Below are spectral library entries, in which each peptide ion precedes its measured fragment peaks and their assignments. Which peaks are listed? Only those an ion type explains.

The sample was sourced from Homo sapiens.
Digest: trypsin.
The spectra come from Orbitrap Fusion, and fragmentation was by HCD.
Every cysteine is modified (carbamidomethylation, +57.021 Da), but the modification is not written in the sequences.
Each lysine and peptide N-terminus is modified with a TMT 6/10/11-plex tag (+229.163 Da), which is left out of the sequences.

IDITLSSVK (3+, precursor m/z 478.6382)
• 230.170(221) "tag ion"
• 315.259(36) "a1"
• 343.254(126) "b1"
• 376.275(1000) "y1"
• 458.281(319) "b2"
• 475.344(291) "y2"
• 543.371(53) "a3"
• 562.377(298) "y3"
• 571.365(438) "b3"
• 631.399(35) "y4-H2O"
• 649.409(408) "y4"
• 654.403(405) "b4-H2O"
• 672.414(614) "b4"
• 757.502(36) "a5"
• 762.492(45) "y5"
• 767.490(34) "b5-H2O"
• 785.498(123) "b5"
• 854.518(83) "b6-H2O"
• 941.551(67) "b7-H2O"
How sure: 0.99

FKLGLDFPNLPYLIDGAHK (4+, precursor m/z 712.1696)
• 110.071(95) "Imm-H"
• 120.081(156) "Imm-F"
• 212.103(121) "internal PN"
• 230.170(248) "tag ion"
• 233.129(106) "internal PY-CO"
• 257.171(231) "y2²⁺"
• 261.123(134) "internal PY"
• 321.200(197) "y4²⁺"
• 374.207(84) "internal LPY"
• 376.276(582) "y1"
• 378.714(78) "y5²⁺"
• 435.256(80) "y6²⁺"
• 513.335(306) "y2"
• 566.860(518) "b6²⁺"
• 584.374(63) "y3"
• 621.857(161) "y9²⁺"
• 640.395(516) "b7²⁺"
• 707.921(82) "precursor-NH3⁴⁺"
• 708.168(75) "precursor-NH3⁴⁺ M+1"
• 745.943(1000) "b9²⁺"
• 756.421(479) "y5"
• 802.486(848) "b10²⁺"
• 869.506(285) "y6"
• 932.543(190) "b12²⁺"
• 982.592(100) "y7"
• 1132.721(87) "b6"
• 1242.702(135) "y9"
• 1279.785(75) "b7"
How sure: 0.99